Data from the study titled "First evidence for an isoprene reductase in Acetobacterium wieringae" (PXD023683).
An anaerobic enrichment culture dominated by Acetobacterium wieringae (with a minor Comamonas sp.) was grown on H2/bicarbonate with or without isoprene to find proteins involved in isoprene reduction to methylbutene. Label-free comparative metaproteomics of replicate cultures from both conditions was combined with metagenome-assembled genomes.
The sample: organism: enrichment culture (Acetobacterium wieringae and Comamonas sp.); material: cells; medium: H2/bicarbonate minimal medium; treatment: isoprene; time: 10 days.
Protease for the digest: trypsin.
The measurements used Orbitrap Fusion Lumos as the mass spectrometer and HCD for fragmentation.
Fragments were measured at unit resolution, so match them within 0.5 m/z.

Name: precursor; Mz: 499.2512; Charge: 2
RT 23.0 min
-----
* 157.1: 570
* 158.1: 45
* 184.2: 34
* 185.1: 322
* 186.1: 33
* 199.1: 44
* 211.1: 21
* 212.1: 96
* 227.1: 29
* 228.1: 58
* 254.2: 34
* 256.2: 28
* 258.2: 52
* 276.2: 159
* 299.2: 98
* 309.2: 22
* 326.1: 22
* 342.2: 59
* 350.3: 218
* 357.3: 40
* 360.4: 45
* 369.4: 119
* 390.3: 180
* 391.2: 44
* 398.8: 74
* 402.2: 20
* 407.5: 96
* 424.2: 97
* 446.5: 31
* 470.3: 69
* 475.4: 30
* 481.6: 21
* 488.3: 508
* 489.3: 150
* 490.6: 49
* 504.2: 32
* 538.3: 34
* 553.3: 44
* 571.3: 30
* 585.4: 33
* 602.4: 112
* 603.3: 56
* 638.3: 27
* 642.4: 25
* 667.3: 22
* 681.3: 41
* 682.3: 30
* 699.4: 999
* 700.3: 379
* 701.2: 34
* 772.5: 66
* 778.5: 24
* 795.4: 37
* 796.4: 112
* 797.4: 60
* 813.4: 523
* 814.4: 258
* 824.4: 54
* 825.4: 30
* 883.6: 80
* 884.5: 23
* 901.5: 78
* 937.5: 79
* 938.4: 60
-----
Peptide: ALNPNPDEK, probability 0.99
Modified residues: none
Chemical formula: C42H68N12O16
Precursor mass error: +0.2 ppm
Bonds covered: 6 of 8
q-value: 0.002
Neutral mass: 996.488 Da
Peak identities: {"157.1": "a2", "185.1": "b2", "258.2": "y2-H2O", "276.2": "y2", "299.2": "b3", "350.3": "y6++", "391.2": "y3", "407.5": "y7++", "470.3": "y4-H2O", "488.3": "y4", "489.3": "y4 iso1", "585.4": "y5-NH3", "602.4": "y5", "603.3": "y5 iso1", "681.3": "y6-H2O", "699.4": "y6", "700.3": "y6 iso1", "795.4": "y7-H2O", "796.4": "y7-NH3", "797.4": "y7-NH3 iso1", "813.4": "y7", "814.4": "y7 iso1"}